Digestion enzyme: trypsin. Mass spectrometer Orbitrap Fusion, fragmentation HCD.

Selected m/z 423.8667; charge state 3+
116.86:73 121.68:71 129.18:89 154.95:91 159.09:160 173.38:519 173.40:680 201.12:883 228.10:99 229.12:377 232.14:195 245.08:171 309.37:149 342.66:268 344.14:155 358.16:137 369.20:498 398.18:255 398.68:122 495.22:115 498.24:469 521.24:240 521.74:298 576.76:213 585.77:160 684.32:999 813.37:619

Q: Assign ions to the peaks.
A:
232.14	y2 +GR
369.20	y3 +H
498.24	y4 +E
684.32	y5 +W
342.66	y5 2+
813.37	y6 +E
521.24	y8 2+ +DL
585.77	y9 2+ +E
229.12	b2 +VE
344.14	b3 +D
398.18	y6-H2O 2+
398.68	y6-NH3 2+
576.76	y9-H2O 2+
201.12	a2
245.08	int ED
358.16	int EDL
159.09	immonium W

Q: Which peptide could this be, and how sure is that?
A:
  VEDLEWEHGR | 99%